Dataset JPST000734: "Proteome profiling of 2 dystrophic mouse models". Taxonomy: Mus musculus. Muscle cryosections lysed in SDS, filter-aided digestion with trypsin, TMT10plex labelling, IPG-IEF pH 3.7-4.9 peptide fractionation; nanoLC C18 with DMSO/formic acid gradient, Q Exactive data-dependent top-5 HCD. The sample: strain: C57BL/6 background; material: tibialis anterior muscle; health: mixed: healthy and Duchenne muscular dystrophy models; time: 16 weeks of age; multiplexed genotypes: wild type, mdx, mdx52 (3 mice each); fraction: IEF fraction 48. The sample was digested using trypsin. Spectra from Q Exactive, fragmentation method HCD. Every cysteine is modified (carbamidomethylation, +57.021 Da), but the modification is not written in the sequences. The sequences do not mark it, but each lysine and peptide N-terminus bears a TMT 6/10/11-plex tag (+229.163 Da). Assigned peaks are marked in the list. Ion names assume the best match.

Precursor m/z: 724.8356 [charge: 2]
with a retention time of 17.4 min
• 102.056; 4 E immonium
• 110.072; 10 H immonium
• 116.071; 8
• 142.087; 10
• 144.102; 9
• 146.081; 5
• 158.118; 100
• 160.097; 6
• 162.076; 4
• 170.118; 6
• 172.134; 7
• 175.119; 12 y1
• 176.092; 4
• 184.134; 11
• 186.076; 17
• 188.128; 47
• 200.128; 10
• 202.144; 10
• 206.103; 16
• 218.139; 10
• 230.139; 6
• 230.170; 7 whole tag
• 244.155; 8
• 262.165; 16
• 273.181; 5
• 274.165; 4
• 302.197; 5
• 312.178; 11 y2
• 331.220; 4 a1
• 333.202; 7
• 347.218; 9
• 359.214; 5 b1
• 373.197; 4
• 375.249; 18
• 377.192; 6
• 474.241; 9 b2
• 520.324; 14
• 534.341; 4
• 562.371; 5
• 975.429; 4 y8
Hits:
#1 EDGTW(diox)GTEHR - very weak, 35%